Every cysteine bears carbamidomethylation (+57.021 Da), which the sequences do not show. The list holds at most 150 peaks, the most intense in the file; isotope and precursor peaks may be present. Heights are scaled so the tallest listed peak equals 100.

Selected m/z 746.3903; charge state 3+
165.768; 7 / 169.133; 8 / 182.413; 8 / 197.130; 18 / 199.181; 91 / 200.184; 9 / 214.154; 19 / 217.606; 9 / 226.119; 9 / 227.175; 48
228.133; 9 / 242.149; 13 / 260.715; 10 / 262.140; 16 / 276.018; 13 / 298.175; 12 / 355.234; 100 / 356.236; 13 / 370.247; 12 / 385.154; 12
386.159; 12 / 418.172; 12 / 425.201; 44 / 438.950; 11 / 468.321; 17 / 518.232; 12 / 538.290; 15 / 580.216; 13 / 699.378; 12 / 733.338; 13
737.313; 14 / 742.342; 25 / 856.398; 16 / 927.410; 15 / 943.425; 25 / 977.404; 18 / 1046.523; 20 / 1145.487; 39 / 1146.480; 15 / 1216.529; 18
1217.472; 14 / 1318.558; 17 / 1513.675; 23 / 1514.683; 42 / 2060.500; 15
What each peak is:
mz,ion
262.14,y(2) +DK
425.20,y(3) +Y
538.29,y(4) +I
742.34,y(6) +GM(+15.99)
856.40,y(7) +N
943.43,y(8) +S
1145.49,y(10) +SD
1216.53,y(11) +A
1513.68,y(14) +PVT
227.18,b(2) +LL
355.23,b(3) +Q
468.32,b(4) +I
199.18,a(2)
169.13,PV-CO internal
197.13,PV internal
214.15,LQ-CO internal
242.15,LQ internal
298.18,PVT internal
370.25,IGAK internal
200.18,a(2) 13C
356.24,b(3) 13C
Possible peptides:
* LLQIGAKPVTASDSNGM(+15.99)IYDK - 99%
Mods: oxidation on M17 | Molecular formula: C97H161N25O33S | Error: +3.6 ppm | Matched intensity: 64% | Backbone bonds with an ion: 12 of 20 | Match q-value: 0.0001 | Organism: Helicobacter pylori | Neutral mass: 2236.149 Da

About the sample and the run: Sample details: organism: Helicobacter pylori. The digesting enzyme was trypsin.